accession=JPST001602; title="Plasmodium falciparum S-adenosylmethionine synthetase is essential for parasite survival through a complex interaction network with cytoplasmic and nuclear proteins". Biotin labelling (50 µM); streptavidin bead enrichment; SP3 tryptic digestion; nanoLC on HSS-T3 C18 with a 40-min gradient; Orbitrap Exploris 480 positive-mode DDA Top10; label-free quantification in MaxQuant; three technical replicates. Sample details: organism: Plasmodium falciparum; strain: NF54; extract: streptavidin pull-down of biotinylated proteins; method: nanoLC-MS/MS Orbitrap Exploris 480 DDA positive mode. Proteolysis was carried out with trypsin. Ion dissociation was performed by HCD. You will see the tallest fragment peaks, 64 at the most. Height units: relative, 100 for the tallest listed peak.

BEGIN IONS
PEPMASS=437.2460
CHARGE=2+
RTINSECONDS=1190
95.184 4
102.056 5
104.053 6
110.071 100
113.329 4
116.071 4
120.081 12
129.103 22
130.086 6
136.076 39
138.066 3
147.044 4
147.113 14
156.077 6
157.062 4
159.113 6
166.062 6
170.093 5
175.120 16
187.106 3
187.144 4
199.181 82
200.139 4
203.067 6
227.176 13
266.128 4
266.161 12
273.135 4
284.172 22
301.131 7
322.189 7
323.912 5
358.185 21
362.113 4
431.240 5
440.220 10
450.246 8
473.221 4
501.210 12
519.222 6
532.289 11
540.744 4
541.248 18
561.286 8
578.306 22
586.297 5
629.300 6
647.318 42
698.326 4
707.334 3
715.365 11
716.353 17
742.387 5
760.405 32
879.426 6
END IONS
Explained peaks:
| m/z | ion |
|---|---|
| 110.071 | Imm-H |
| 199.181 | a2 |
| 647.318 | y5 |
| 760.405 | y6 |
| 129.103 | y1-H2O |
| 284.172 | y2 |
| 147.113 | y1 |
| 227.176 | b2 |
| 266.161 | y2-H2O |
| 120.081 | Imm-F |
| 501.210 | int(DTFH) |
| 532.289 | y4 |
| 130.086 | y1-NH3 |
| 629.300 | y5-H2O |
| 742.387 | y6-H2O |
| 431.240 | y3 |
Possible sequences: {"ILDTFHK": 0.99}
Backbone bonds with an ion: 6 of 6
Order taken from the database: none